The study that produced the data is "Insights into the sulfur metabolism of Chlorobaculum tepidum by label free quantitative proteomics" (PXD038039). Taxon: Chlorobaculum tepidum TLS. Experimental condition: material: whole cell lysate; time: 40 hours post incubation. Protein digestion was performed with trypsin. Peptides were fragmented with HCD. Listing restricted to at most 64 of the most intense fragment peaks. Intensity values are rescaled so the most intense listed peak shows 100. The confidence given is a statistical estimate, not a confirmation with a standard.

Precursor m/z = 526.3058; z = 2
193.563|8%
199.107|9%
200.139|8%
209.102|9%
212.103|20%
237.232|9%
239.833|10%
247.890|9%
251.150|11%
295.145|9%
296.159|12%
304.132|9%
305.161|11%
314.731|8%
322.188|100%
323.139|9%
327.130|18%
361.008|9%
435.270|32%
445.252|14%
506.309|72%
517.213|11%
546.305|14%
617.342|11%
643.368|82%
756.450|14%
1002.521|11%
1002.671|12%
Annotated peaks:
mz,ion
209.102,HA internal
251.150,LH internal
296.159,b3
305.161,y2-17
322.188,y2
435.270,y3
506.309,y4
546.305,b5
617.342,b6
643.368,y5
756.450,y6
First choice: [-18.0106]-EALLHALFR
Conf.: moderate
Competing matches: none close